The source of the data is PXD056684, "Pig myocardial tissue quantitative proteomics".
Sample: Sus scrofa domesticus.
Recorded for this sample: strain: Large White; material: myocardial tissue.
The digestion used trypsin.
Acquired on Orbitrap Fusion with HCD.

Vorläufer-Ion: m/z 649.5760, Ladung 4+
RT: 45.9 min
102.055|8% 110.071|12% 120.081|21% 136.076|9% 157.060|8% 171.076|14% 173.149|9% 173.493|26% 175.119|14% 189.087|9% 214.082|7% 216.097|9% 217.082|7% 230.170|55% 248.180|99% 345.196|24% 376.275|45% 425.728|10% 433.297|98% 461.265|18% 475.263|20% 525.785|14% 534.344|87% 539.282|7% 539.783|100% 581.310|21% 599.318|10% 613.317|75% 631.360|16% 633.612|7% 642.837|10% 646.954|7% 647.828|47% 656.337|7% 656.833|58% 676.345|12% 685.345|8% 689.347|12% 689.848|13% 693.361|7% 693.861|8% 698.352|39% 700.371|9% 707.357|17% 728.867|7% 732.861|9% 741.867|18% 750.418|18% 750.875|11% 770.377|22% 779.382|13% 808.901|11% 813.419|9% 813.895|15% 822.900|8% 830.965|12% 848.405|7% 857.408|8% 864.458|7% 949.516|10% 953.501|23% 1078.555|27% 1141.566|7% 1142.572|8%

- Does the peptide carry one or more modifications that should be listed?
  Yes. What should be reported: a TMT 6/10/11-plex tag on K2, carbamidomethylation on C4 and a TMT 6/10/11-plex tag on K21.

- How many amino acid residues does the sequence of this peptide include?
  A total of 21 residues.

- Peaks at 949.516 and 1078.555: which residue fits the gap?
  Difference 129.039, in line with glutamate (E) (residue mass 129.043).

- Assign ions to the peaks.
  376.275: y(1)+; 433.297: y(2)+; 534.344: y(3)+; 750.418: y(5)+; 864.458: y(6)+; 425.728: b(6)++; 949.516: b(7)+; 475.263: b(7)++; 1078.555: b(8)+; 539.783: b(8)++; 613.317: b(9)++; 656.833: b(10)++; 707.357: b(11)++; 750.875: b(12)++; 779.382: b(13)++; 822.900: b(14)++; 631.360: y(4)-H2O+; 539.282: y(9)-H2O++; 689.347: b(4)-NH3+; 647.828: b(10)-H2O++; 698.352: b(11)-H2O++; 741.867: b(12)-H2O++; 770.377: b(13)-H2O++; 813.895: b(14)-H2O++; 857.408: b(15)-H2O++; 102.055: Imm-E; 120.081: Imm-F

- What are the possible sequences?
  TK[TMT6plex]SC[Carbamidomethyl]SGVEFSTSGSSNTDTGK[TMT6plex]
Match probability: 90%

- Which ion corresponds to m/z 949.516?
  m/z 949.516 corresponds to b(7)+, i.e. the first 7 residues (TKSCSGV), charge 1+.

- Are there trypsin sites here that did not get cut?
  1 skipped, after K2.

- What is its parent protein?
  Non-selective voltage-gated ion channel VDAC2 (VDAC2, Q9MZ15), residues 44 to 64; number of other genes with the same peptide: 1.

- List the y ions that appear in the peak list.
  y1, y2, y3, y5 and y6.